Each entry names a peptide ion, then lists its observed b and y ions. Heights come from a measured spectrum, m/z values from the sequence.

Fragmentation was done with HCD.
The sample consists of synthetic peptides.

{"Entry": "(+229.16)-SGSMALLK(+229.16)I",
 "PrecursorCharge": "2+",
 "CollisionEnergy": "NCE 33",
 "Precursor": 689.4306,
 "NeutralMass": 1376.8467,
 "ions": [[317.202,16,"b1"],[374.224,5,"b2"],[461.256,12,"b3"],[489.360,30,"y2"],[592.296,16,"b4"],[602.444,23,"y3"],[623.883,100,"b8++"],[663.333,24,"b5"],[715.528,17,"y4"],[776.417,26,"b6"],[786.565,15,"y5"],[889.501,22,"b7"],[917.606,6,"y6"],[1004.638,5,"y7"],[1061.659,8,"y8"]]}

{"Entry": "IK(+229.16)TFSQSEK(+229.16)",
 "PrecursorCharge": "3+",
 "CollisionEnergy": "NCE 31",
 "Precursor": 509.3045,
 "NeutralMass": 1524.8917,
 "ions": [[236.178,1,"b2++"],[286.702,6,"b3++"],[296.679,2,"y3++"],[360.236,1,"b4++"],[360.708,3,"y4++"],[376.276,48,"y1"],[403.752,6,"b5++"],[404.224,1,"y5++"],[467.782,2,"b6++"],[471.349,36,"b2"],[505.318,38,"y2"],[511.298,3,"b7++"],[572.397,40,"b3"],[592.350,100,"y3"],[706.911,3,"y8++"],[719.465,23,"b4"],[720.409,22,"y4"],[806.497,14,"b5"],[807.441,45,"y5"],[934.556,2,"b6"],[954.509,2,"y6"]]}

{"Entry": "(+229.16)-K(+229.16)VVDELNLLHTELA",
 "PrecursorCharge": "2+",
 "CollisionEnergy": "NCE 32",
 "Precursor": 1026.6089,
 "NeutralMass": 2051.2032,
 "ions": [[203.139,3,"y2"],[433.229,1,"y4"],[570.288,33,"y5"],[587.428,12,"b1"],[628.884,87,"b7++"],[683.372,4,"y6"],[685.426,100,"b8++"],[686.497,7,"b2"],[741.968,53,"b9++"],[785.565,5,"b3"],[810.498,31,"b10++"],[861.022,17,"b11++"],[900.592,22,"b4"],[910.499,1,"y8"],[925.543,31,"b12++"],[982.085,14,"b13++"],[1029.635,8,"b5"],[1142.719,6,"b6"],[1152.626,2,"y10"],[1256.761,17,"b7"],[1369.846,19,"b8"],[1482.930,22,"b9"]]}

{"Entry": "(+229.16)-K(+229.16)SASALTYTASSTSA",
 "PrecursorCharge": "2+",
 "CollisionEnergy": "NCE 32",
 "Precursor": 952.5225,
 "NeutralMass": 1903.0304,
 "ions": [[177.087,13,"y2"],[278.135,8,"y3"],[365.167,3,"y4"],[452.199,4,"y5"],[523.236,3,"y6"],[559.353,97,"b7++"],[587.428,10,"b1"],[624.284,2,"y7"],[640.884,60,"b8++"],[674.460,3,"b2"],[691.408,100,"b9++"],[726.927,53,"b10++"],[745.497,5,"b3"],[770.443,50,"b11++"],[813.959,7,"b12++"],[832.529,7,"b4"],[864.483,5,"b13++"],[903.566,13,"b5"],[907.999,3,"b14++"],[1016.650,19,"b6"],[1117.698,18,"b7"],[1280.761,10,"b8"],[1381.809,8,"b9"],[1452.846,4,"b10"],[1539.878,3,"b11"]]}

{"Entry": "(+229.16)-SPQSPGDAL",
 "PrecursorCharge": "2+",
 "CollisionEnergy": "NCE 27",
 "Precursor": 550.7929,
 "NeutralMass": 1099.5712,
 "ions": [[132.102,7,"y1"],[203.139,19,"y2"],[317.202,6,"b1"],[472.240,45,"y5"],[542.314,37,"b3"],[559.272,7,"y6"],[629.346,100,"b4"],[783.420,7,"b6"],[898.447,27,"b7"],[969.484,11,"b8"]]}

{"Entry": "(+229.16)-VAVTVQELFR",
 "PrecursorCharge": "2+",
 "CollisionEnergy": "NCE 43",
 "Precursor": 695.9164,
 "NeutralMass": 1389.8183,
 "ions": [[175.119,100,"y1"],[322.187,19,"y2"],[329.239,86,"b1"],[400.276,82,"b2"],[435.271,46,"y3"],[499.344,54,"b3"],[564.314,8,"y4"],[600.392,75,"b4"],[692.373,8,"y5"],[699.460,35,"b5"],[791.441,9,"y6"],[827.519,28,"b6"],[892.489,17,"y7"],[956.561,24,"b7"],[991.557,12,"y8"],[1062.594,43,"y9"],[1069.646,4,"b8"]]}